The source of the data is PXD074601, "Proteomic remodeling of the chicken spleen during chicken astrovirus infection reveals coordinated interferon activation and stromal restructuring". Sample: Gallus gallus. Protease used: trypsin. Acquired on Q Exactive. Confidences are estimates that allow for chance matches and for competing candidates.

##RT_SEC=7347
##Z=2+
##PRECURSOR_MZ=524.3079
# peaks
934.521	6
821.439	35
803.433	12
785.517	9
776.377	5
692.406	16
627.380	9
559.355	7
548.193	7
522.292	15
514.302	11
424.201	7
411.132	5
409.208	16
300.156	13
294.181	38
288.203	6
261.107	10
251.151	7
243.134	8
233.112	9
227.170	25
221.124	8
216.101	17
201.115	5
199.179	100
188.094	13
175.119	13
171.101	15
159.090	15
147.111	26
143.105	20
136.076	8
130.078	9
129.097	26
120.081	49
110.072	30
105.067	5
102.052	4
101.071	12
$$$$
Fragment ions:
147.11: y1 +K
294.18: y2 +F
409.21: y3 +D
522.29: y4 +L
821.44: y7 +EGI
934.52: y8 +I
803.43: y7-H2O
199.18: a2
243.13: IE internal
300.16: IEG internal
120.08: F immonium
Leading candidate: LIEGILDFK
Confidence: secure, 99%
Mods: none
Chemical formula: C50H82N10O14
Monoisotopic mass: 1046.6012 Da
Cleavages seen: 6 of 8
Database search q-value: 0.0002